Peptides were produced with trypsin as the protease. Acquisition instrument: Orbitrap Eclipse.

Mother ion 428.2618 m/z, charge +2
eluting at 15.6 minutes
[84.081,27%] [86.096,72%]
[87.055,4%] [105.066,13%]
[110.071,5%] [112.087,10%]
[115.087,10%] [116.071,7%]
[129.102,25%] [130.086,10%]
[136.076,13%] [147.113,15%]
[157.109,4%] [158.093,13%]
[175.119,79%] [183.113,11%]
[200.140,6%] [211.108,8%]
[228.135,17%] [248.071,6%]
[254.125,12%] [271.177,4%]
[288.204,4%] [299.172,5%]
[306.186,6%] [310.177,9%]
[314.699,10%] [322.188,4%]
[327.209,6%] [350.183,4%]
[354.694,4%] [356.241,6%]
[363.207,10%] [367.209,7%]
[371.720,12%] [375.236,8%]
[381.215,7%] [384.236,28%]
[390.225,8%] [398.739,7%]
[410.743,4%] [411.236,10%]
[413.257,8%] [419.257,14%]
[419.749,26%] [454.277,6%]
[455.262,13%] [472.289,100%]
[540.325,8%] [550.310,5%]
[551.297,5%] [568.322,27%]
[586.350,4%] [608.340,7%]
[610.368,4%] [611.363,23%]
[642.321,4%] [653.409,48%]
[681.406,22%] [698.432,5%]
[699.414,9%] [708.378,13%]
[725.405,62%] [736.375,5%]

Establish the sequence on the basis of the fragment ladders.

The uncharged mass of the precursor at m/z 428.2618 (2+) is 854.509 Da.

Starting from water plus a proton (19.018), the y series reads from the C-terminus:
y1 175.119: +156.101 = R
y2 288.204: +113.085 = L/I
y3 375.236: +87.032 = S
y4 472.289: +97.053 = P
From the last y ion to the intact peptide (MH+): 383.23 = a gap, not read here

b series, N-terminal residue first, counted from a proton (1.007):
b2 228.135: +227.128 = possibly A + R, or L/I + N, or Q + V
b3 384.236: +156.101 = R
b5 568.322: +184.086 = possibly P + S
b6 681.406: +113.084 = L/I
Gap between the last b ion and the whole peptide (MH+, less water): 156.10 = R

That gives <gap 227.128>RPSLR; these steps do not settle the rest. Read L as L or I.

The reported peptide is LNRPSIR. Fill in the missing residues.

LN accounts for the 227.128 gap (calc. 227.127).
Whole peptide: calculated 854.509 Da, measured 854.509.

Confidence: 99%
Peak labels: 86.10 [immonium L/I], 87.06 [immonium N], 112.09 [immonium R-NH3], 157.11 [y1-H2O], 158.09 [y1-NH3], 175.12 [y1], 200.14 [a2], 211.11 [b2-NH3], 228.14 [b2], 271.18 [y2-NH3], 288.20 [y2], 306.19 [y5-NH3++], 314.70 [y5++], 356.24 [a3], 363.21 [y6-NH3++], 367.21 [b3-NH3], 371.72 [y6++], 375.24 [y3], 384.24 [b3], 419.26 [precursor-H2O++], 419.75 [precursor-NH3++], 454.28 [y4-H2O], 455.26 [y4-NH3], 472.29 [y4], 540.33 [a5], 550.31 [b5-H2O], 551.30 [b5-NH3], 568.32 [b5], 611.36 [y5-NH3], 653.41 [a6], 681.41 [b6], 725.41 [y6-NH3]